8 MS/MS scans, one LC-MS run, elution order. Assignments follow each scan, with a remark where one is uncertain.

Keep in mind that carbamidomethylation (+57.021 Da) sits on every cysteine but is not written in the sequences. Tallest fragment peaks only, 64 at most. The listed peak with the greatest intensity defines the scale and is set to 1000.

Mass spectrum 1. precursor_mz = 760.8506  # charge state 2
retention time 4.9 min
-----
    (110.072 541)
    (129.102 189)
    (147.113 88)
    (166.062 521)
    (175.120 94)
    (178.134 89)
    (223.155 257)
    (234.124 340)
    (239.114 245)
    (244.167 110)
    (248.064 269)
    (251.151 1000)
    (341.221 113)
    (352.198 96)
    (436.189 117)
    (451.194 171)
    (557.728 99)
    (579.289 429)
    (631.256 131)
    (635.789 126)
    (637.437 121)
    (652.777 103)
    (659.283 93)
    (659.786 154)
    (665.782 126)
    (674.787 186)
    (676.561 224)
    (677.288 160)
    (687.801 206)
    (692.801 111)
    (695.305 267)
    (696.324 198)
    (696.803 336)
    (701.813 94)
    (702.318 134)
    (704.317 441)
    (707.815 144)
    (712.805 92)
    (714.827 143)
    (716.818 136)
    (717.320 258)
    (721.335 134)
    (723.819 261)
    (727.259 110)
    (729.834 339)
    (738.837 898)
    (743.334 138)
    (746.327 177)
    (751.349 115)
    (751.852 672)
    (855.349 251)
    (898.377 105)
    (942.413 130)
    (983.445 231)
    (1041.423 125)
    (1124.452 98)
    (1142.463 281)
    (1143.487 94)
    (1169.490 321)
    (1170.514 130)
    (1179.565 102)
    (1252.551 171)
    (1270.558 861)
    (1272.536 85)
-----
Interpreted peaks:
y1+ +K	147.113
y6+	855.349
y7+ +K	983.445
y9+ +GE	1169.490
y10+ +T	1270.558
y10++	635.789
y11++ +H	704.317
b2+ +IH	251.151
b3+ +T	352.198
b11++	687.801
y1-H2O+	129.102
y10-H2O+	1252.551
y11-H2O++	695.305
a2+	223.155
parent-H2O++	751.852
immonium H	110.072
Proposed peptides:
- IHTGEKPYHCEK, carrying a sodium ion in place of a proton (+21.982 Da) at an undetermined site [fairly high, 90%]

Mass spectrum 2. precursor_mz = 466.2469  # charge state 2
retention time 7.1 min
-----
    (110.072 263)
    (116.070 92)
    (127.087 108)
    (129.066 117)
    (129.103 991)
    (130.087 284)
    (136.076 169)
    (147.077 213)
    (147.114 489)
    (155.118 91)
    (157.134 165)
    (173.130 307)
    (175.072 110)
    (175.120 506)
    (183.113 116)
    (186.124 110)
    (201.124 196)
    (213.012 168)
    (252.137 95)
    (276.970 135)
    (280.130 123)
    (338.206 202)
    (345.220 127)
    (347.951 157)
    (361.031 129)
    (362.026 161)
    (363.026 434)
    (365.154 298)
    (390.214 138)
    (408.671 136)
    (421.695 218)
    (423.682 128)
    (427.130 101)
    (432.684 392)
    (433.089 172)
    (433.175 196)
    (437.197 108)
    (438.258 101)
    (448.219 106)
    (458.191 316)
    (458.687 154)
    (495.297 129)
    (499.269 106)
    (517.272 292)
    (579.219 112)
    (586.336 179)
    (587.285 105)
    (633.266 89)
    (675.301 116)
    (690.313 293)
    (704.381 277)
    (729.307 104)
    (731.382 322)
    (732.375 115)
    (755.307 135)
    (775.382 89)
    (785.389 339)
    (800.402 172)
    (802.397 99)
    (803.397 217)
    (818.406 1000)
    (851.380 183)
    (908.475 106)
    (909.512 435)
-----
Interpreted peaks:
y1+ +K	147.114
y4+ +YGK	495.297
y6+ +VD(na)	731.382
y7+ +S	818.406
b2+ +LS	201.124
b4+ +VD(na)	437.197
b7+ +YGK	785.389
y1-H2O+	129.103
y1-NH3+	130.087
y7-H2O+	800.402
b2-H2O+	183.113
a2+	173.130
immonium Y	136.076
Proposed peptides:
- LSVDYGKK with a sodium ion in place of a proton (+21.982 Da); the site is not settled [fairly high, 90%]

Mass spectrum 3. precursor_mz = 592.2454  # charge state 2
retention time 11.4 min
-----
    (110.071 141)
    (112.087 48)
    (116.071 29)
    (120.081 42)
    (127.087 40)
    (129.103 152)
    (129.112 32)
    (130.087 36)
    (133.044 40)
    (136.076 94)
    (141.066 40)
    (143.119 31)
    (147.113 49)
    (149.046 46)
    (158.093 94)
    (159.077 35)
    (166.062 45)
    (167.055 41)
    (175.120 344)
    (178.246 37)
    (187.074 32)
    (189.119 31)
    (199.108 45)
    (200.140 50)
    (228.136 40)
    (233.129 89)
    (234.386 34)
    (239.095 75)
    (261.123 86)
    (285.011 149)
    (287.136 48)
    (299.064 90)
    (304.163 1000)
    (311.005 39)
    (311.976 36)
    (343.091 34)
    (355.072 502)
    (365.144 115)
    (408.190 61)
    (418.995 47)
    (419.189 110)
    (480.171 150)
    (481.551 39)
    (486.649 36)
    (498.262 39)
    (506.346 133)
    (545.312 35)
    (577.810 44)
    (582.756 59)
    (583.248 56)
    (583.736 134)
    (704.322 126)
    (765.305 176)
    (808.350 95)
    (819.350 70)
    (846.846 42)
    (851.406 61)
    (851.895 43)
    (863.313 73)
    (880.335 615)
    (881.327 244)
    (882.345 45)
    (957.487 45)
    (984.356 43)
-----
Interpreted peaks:
y1+ +R	175.120
y2+ +E	304.163
y3+ +D	419.189
y6+ +GID	704.322
y7+ +D	819.350
b2+ +NL	228.136
b3+ +D(na)	365.144
b4+ +D	480.171
b7+ +GID	765.305
b8+ +D	880.335
y1-NH3+	158.093
y2-NH3+	287.136
b8-NH3+	863.313
a2+	200.140
parent-H2O++	583.248
parent-NH3++	583.736
immonium R-NH3	112.087
Proposed peptides:
- NLDDGIDDER, carrying a sodium ion in place of a proton (+21.982 Da) at an undetermined site [fairly high, 90%]

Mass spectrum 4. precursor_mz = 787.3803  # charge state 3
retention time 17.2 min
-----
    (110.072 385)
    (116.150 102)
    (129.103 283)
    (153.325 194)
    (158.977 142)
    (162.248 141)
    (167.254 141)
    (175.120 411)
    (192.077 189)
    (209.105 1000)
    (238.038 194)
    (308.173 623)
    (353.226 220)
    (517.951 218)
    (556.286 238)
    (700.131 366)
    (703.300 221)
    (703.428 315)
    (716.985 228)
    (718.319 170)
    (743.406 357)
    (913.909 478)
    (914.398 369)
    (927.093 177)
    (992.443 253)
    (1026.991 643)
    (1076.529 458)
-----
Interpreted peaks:
y1+ +R	175.120
y8+	992.443
y15++	913.909
y17++ +LI	1026.991
y18++ +V	1076.529
b2+ +AH	209.105
b3+ +V	308.173
y6-NH3+	718.319
immonium H	110.072
Proposed peptides:
- AHVLIHTGEKPYPCEICGTR, carrying a sodium ion in place of a proton (+21.982 Da) at an undetermined site [low, 40%]
- anything else [low, 60%]

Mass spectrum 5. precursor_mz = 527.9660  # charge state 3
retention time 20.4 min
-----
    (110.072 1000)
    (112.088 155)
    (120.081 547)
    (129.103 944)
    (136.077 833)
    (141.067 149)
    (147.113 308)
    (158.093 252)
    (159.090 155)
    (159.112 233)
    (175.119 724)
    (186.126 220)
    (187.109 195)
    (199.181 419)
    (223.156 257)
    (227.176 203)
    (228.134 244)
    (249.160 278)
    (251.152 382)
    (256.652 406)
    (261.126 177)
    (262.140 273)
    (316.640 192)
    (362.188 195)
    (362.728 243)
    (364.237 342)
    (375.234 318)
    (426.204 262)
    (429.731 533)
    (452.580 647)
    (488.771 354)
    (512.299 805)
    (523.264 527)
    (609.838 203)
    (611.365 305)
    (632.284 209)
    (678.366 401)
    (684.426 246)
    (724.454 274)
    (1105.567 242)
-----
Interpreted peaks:
y1+ +R	175.119
y3+ +VT	375.234
y4+ +H	512.299
y4++	256.652
y5+ +V	611.365
y6+ +L	724.454
y6++	362.728
y8++ +HD	488.771
y9+ +E	1105.567
y10++ +L	609.838
y11++ +H	678.366
y11+++	452.580
b2+ +IL	227.176
b3+ +H	364.237
b7++	429.731
y1-NH3+	158.093
a2+	199.181
internal LH-CO	223.156
internal LH	251.152
immonium H	110.072
immonium R-NH3	112.088
Proposed peptides:
- ILHLEHDLVHVTR [high, 99%]

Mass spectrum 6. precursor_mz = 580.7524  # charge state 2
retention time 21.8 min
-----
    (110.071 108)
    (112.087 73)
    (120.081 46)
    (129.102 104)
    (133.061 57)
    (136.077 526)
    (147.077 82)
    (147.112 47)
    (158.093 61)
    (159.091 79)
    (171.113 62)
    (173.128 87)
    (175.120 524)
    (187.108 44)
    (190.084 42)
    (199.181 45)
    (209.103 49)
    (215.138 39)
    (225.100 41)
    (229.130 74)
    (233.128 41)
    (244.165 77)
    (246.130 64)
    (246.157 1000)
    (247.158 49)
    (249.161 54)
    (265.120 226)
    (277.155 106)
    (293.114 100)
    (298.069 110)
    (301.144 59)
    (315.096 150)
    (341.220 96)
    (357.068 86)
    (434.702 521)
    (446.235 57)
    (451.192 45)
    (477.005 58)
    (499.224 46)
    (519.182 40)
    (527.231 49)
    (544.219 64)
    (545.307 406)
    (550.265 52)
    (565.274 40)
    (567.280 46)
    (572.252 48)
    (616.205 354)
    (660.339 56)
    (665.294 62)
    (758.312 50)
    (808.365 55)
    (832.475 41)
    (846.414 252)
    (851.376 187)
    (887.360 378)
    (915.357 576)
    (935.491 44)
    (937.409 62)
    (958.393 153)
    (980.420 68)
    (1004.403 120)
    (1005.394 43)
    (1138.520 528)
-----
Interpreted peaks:
y1+ +R	175.120
y2+ +A	246.157
y4+ +AE	446.235
y5+ +V	545.307
y6+ +D	660.339
y7+ +W	846.414
y8++ +E(na)	499.224
b2+ +YE(na)	315.096
b4+ +WD	616.205
b7+ +VAE	915.357
y1-NH3+	158.093
y2-NH3+	229.130
y8-NH3+	980.420
a7+	887.360
internal VA	171.113
immonium R-NH3	112.087
immonium Y	136.077
immonium W	159.091
Proposed peptides:
- YEWDVAEAR with a sodium ion in place of a proton (+21.982 Da); the site is not settled [fairly high, 90%]

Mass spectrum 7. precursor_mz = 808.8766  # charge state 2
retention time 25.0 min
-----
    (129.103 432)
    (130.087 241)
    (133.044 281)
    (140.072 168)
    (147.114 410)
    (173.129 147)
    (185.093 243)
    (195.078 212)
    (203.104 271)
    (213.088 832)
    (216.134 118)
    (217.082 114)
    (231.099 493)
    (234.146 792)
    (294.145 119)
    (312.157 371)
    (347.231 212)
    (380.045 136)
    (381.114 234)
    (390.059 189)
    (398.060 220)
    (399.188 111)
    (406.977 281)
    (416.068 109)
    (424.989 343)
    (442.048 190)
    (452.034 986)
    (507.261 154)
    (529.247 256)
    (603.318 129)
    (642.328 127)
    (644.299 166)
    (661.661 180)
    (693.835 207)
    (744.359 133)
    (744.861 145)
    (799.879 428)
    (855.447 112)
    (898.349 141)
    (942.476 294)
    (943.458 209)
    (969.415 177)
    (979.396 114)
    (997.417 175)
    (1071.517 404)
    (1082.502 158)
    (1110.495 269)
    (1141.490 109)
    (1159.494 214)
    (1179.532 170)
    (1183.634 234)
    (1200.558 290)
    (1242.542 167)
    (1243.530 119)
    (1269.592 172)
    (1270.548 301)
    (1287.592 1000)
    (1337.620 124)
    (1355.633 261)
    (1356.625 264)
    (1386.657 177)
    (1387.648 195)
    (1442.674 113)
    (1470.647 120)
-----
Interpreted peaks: none made
Proposed peptides: unidentified

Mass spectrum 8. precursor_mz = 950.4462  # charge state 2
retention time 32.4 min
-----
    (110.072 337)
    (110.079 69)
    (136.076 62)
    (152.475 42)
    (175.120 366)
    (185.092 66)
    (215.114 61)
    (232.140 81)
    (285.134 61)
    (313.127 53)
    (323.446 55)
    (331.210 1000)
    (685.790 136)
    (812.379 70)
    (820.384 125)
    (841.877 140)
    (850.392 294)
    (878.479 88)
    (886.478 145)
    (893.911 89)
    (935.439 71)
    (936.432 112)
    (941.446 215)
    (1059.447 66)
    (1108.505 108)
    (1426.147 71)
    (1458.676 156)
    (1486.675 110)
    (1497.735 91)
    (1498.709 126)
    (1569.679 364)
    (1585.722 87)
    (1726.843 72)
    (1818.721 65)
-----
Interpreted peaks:
y1+ +R	175.120
y2+ +G	232.140
y3+ +V	331.210
y15++	850.392
y16++ +S	893.911
b10+	1108.505
b14+	1569.679
y2-NH3+	215.114
y15-NH3++	841.877
parent-H2O++	941.446
internal SP	185.092
immonium Y	136.076
Proposed peptides:
- LSPPYSSPQEFAQDVGR + a sodium ion in place of a proton (+21.982 Da) (site open) [low, 40%]
- anything else [low, 60%]

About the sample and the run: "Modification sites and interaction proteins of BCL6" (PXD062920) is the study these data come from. Species of origin: Homo sapiens. Cleaved with trypsin. MS instrument: Orbitrap Fusion Lumos | fragmentation: HCD.